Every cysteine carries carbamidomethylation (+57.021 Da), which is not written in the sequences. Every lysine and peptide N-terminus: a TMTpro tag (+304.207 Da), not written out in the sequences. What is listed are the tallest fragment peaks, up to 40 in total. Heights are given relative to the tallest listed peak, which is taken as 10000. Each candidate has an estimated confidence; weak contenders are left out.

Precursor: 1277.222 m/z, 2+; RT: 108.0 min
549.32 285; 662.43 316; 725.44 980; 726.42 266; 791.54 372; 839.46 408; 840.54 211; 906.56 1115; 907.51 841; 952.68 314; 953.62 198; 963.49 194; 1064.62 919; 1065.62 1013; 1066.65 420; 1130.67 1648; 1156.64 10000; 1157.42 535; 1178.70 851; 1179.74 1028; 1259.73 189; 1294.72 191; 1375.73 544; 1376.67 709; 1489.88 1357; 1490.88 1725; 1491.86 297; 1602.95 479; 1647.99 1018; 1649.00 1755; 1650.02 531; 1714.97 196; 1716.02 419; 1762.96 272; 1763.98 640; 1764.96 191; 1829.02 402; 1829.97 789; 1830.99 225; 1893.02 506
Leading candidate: PFLEDGTPVDIILNPLGVPSR - firm
Modifications: only the fixed ones
Cleavages seen: 11 of 20
Protein match: DNA-directed RNA polymerase subunit beta (rpoB, A0A291QE99)
Residues: 891-911
Taxon: Streptomyces formicae
Order not shown by the fragments: P1-F2, P8-D10, P15-R21
Labelled peaks: {"b2": 549.32, "b3": 662.43, "y7": 725.44, "y7 isotope": 726.42, "b4": 791.54, "y8": 839.46, "y8 isotope": 840.54, "b5": 906.56, "y9": 952.68, "y9 isotope": 953.62, "b6": 963.49, "b7": 1064.62, "y10": 1065.62, "y10 isotope": 1066.65, "y11": 1178.70, "b10": 1375.73, "y14": 1489.88, "y16": 1647.99, "b13": 1714.97, "y17": 1762.96, "b14": 1829.02}

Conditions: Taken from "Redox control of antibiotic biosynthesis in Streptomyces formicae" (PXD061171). The sample analysed here came from Streptomyces formicae. Sample details: material: whole-cell biomass; medium: SFM agar; time: 5 days growth. The proteins had been digested by trypsin. Note that the data were acquired on Orbitrap Eclipse with CID fragmentation. Fragment m/z values are accurate only to about 0.5.